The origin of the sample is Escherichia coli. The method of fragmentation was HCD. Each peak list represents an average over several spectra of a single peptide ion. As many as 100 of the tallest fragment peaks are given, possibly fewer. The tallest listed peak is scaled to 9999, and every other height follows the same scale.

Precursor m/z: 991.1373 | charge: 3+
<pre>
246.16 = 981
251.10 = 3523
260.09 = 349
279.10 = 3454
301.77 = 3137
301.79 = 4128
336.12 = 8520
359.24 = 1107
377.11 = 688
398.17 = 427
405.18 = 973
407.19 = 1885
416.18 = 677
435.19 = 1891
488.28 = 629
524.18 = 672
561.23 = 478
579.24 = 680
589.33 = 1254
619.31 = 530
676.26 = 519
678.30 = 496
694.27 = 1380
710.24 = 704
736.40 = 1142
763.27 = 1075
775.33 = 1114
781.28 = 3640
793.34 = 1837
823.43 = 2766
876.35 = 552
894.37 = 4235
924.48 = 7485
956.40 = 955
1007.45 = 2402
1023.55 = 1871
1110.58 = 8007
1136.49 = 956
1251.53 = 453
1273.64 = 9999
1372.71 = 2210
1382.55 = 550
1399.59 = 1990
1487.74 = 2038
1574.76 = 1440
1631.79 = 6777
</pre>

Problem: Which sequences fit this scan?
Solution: EAAEILAKDY(+79.97)GVGSDVYSVTSFTELAR
Confidence: 98%

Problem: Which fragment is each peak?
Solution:
1273.64,y11
1110.58,y10
924.48,y8
1631.79,y15
251.10,int(YS)
823.43,y7
1007.45,y18-NH3++
1372.71,y12
1487.74,y13
1023.55,y9
1574.76,y14
589.33,y5
736.40,y6
359.24,y3
246.16,y2
488.28,y4
260.09,int(GSD)

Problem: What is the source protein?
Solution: Pyruvate dehydrogenase E1 component (aceE, P0AFG8), residues 741 to 767.

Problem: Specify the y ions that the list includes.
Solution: y2, y3, y4, y5, y6, y7, y8, y9, y10, y11, y12, y13, y14 and y15.

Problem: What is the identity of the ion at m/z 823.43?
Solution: Identity of m/z 823.43: y7 - the last 7 residues (SFTELAR), charge 1+.

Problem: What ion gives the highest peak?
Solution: m/z 1273.64: y11, the last 11 residues (YSVTSFTELAR), charge 1+.